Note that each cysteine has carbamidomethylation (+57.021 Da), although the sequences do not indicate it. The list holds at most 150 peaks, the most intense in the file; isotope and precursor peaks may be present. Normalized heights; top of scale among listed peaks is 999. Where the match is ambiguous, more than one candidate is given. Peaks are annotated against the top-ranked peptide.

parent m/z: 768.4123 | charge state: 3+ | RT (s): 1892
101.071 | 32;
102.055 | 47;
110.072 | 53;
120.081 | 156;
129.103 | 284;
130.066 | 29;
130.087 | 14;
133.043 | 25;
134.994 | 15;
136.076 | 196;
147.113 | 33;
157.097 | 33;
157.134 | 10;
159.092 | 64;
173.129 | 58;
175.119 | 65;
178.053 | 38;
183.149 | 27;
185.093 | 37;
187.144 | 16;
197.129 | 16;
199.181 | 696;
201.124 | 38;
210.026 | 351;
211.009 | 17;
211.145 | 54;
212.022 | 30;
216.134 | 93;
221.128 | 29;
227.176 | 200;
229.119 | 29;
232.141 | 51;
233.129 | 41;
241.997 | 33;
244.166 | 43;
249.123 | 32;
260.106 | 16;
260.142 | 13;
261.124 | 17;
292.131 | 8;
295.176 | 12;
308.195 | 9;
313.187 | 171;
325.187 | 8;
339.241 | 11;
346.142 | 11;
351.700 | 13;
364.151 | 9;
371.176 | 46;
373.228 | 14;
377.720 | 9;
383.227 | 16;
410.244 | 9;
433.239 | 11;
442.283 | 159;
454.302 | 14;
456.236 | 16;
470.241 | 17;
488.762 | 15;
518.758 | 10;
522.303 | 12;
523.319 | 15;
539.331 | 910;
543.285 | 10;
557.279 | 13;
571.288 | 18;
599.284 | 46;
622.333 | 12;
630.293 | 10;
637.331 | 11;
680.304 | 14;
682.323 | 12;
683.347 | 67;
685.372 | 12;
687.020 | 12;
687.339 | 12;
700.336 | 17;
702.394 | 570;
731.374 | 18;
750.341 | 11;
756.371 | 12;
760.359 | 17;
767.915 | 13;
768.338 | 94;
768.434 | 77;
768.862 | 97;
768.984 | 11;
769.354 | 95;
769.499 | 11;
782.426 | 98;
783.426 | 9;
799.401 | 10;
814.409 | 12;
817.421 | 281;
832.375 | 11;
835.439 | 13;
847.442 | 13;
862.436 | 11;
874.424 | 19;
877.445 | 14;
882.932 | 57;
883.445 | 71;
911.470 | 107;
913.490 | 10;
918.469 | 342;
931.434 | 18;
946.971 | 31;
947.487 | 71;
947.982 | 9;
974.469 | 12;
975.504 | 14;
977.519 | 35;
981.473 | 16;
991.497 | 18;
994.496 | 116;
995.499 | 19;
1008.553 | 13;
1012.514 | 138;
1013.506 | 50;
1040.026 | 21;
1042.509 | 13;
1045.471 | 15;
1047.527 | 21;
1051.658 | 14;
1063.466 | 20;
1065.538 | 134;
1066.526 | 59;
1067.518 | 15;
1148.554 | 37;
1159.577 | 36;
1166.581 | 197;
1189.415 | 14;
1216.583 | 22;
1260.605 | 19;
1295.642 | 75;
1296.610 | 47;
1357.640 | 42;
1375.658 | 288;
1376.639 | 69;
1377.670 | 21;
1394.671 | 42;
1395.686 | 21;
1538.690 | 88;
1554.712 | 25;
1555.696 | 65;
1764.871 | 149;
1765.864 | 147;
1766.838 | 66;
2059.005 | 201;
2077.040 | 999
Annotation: 175.119 is y1 | 232.141 is y2 | 442.283 is y4 | 539.331 is y5 | 702.394 is y6 | 351.700 is y6++ | 817.421 is y7 | 918.469 is y8 | 1065.538 is y9 | 1166.581 is y10 | 1295.642 is y11 | 1554.712 is y13 | 946.971 is y16++ | 2077.040 is y18 | 227.176 is b2 | 1764.871 is b15 | 522.303 is y5-NH3 | 685.372 is y6-NH3 | 799.401 is y7-H2O | 1047.527 is y9-H2O | 1377.670 is y12-NH3 | 874.424 is b15-NH3++ | 199.181 is a2 | 157.097 is internal PS-CO | 183.149 is internal IP-CO | 185.093 is internal PS | 201.124 is internal VE-CO | 211.145 is internal IP | 216.134 is internal SK | 221.128 is internal TF-CO | 229.119 is internal VE | 233.129 is internal YP-CO | 249.123 is internal TF | 260.106 is internal CV | 261.124 is internal YP | 295.176 is internal PSK-H2O | 308.195 is internal PPL | 313.187 is internal PSK | 339.241 is internal KPL | 346.142 is internal FTD-H2O | 364.151 is internal FTD | 371.176 is internal PLC | 470.241 is internal PLCV | 599.284 is internal PLCVE | 700.336 is internal PLCVET | 102.055 is immonium E | 120.081 is immonium F | 133.043 is immonium C(cam) | 136.076 is immonium Y | 1765.864 is b15 M+1
Ranked matches: {"LIPSKPLCVETFTDYPPLGR": "firm, 99%"}
PTMs: only the fixed ones; Elemental formula: C106H167N25O30S; Calculated mass: 2302.2031 Da; Precursor mass error: +5.2 ppm; Matched intensity: 61%; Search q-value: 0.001; Neutral mass: 2302.215 Da; Cleavage: one end was not made by the enzyme; Order taken from the database: P3-S4, K5-L7, C8-V9, P17-L18

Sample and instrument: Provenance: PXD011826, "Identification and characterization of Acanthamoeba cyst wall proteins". This one is from Acanthamoeba castellanii str. Neff. Sample details: strain: Neff; material: purified mature cyst walls. The sample was digested using trypsin.